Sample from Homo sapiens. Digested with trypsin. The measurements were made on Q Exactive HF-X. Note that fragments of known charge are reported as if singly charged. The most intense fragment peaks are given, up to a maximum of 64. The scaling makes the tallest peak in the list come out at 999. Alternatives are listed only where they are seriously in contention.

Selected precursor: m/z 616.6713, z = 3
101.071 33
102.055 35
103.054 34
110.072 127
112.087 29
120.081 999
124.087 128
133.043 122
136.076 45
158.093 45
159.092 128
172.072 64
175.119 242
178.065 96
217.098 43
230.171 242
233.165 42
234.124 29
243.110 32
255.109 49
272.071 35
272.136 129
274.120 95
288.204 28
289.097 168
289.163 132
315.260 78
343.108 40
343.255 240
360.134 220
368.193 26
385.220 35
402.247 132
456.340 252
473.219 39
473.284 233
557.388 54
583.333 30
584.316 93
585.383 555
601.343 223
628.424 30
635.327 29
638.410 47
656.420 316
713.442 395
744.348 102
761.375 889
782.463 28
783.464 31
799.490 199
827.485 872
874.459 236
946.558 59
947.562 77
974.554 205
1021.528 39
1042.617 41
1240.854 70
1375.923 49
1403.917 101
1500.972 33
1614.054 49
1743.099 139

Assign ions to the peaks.
175.119 -> y1, 289.163 -> y2, 402.247 -> y3, 473.284 -> y4, 601.343 -> y5, 761.375 -> y6, 874.459 -> y7, 1021.528 -> y8, 343.255 -> b1, 456.340 -> b2, 585.383 -> b3, 656.420 -> b4, 713.442 -> b5, 827.485 -> b6, 974.554 -> b7, 158.093 -> y1-NH3, 272.136 -> y2-NH3, 385.220 -> y3-NH3, 584.316 -> y5-NH3, 744.348 -> y6-NH3, 638.410 -> b4-H2O, 315.260 -> a1, 557.388 -> a3, 628.424 -> a4, 799.490 -> a6, 946.558 -> a7, 172.072 -> internal GN, 243.110 -> internal AGN, 274.120 -> internal IC(cam), 289.097 -> internal C(cam)Q, 360.134 -> internal C(cam)QA, 473.219 -> internal IC(cam)QA, 101.071 -> immonium Q, 102.055 -> immonium E, 112.087 -> immonium R-NH3, 120.081 -> immonium F, 133.043 -> immonium C(cam), 230.171 -> intact tag

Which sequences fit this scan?
1) (tmt)-LLEAGNFIC(cam)QALNR (high)